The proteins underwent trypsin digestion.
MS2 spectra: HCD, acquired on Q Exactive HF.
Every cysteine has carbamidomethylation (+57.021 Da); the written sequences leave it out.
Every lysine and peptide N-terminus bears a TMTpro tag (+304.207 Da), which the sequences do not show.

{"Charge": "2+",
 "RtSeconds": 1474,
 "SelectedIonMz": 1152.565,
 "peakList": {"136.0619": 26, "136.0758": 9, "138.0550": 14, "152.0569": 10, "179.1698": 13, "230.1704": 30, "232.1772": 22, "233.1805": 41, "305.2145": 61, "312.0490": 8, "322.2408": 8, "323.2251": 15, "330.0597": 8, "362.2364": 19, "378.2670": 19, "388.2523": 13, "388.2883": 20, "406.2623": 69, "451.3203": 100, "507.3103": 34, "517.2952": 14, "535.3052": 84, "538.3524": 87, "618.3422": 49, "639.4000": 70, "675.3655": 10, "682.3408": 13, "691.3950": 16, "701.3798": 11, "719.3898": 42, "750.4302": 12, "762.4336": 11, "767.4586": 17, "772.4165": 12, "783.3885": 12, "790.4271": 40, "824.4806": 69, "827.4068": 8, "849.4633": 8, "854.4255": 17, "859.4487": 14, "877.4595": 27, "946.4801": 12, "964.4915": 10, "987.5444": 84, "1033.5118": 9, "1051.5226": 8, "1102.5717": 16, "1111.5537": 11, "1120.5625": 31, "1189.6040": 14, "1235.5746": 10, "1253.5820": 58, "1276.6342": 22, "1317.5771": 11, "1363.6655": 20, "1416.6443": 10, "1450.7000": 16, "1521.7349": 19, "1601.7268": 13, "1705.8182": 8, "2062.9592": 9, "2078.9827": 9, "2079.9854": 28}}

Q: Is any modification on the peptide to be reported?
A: Yes, specifically oxidation on M3.

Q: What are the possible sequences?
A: TEM[+15.9949]TASSSSDYGQTSK (confident)

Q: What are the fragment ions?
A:
  136.08 immonium Y
  305.21 tag ion
  378.27 a1
  406.26 b1
  451.32 y1
  507.31 a2
  517.30 b2-H2O
  535.31 b2
  538.35 y2
  618.34 b3-CH4SO
  639.40 y3
  682.34 b3
  719.39 b4-CH4SO
  750.43 y4-NH3
  767.46 y4
  783.39 b4
  790.43 b5-CH4SO
  824.48 y5
  854.43 b5
  877.46 b6-CH4SO
  964.49 b7-CH4SO
  987.54 y6
  1051.52 b8-CH4SO
  1102.57 y7
  1120.56 parent-CH4SO 2+
  1189.60 y8
  1253.58 b10-CH4SO
  1276.63 y9
  1317.58 b10
  1363.67 y10
  1416.64 b11-CH4SO
  1450.70 y11
  1521.73 y12
  1601.73 b13-CH4SO
  1705.82 y14-CH4SO

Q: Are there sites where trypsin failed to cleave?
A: Missed cleavages: none.

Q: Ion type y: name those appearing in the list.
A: y1, y2, y3, y4, y5, y6, y7, y8, y9, y10, y11 and y12.

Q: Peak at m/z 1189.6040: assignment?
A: That peak, m/z 1189.6040, is y8: the last 8 residues (SDYGQTSK), charge 1+.